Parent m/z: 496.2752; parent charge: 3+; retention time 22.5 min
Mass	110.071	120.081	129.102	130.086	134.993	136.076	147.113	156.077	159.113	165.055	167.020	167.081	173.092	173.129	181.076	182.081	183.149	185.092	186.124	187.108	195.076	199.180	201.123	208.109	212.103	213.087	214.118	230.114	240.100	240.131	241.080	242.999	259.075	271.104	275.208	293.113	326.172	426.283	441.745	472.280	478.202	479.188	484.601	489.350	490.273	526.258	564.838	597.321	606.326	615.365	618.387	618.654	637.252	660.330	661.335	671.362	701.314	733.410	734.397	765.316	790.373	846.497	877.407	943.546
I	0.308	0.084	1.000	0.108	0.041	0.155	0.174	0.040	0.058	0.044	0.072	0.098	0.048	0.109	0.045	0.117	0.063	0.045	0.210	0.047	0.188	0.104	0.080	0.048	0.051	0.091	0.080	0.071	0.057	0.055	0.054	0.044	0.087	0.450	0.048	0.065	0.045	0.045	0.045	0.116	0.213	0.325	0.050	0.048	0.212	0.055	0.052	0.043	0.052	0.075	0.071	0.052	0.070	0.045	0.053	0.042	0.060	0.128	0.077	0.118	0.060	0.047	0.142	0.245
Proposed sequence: QETGKPLDETLKK
Assignment confidence: 0.99
Runners-up: none found
Modifications: none | Formula: C64H111N17O23 | Bonds covered: 8 of 12 | Taxon: Homo sapiens | Precursor neutral mass: 1485.804 Da | Residues whose order the peaks leave open: Q1-E2, G4-K5, E9-L11
Assigned peaks:
129.10: y1-H2O
943.55: y8
490.27: precursor-H2O+++
147.11: y1
733.41: y6
472.28: y8++
130.09: y1-NH3
615.37: y11++
618.39: y5
230.11: a2
240.10: b2-H2O
526.26: b5-H2O
241.08: b2-NH3
564.84: y10++
275.21: y2
846.50: y7
326.17: internal PLD
671.36: y12-NH3++

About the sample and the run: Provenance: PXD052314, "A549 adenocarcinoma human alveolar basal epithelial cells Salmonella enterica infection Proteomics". Species in the dataset: Escherichia coli and Homo sapiens. Was there a digestion step? No, the peptides were measured without protease treatment. Precursors were fragmented using HCD; instrument: Orbitrap Exploris 480.